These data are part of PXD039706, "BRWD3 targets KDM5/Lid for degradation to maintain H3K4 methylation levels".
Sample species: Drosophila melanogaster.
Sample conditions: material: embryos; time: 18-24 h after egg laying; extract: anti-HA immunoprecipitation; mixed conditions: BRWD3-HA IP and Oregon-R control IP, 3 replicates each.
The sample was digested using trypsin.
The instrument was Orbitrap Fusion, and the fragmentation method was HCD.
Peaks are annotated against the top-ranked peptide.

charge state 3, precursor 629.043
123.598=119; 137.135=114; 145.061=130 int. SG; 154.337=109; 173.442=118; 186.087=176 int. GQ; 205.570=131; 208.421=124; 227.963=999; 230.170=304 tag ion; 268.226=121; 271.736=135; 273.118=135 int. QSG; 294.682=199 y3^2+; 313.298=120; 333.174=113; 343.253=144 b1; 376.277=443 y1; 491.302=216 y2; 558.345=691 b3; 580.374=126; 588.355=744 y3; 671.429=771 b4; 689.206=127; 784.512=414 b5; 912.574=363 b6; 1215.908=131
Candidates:
1. [+229.1629]-LSQILQSGQLPDK[+229.1629] - very strong, 99%
Measured neutral mass: 1884.107 Da
Residues the ladder does not order: S2-Q3, S7-L10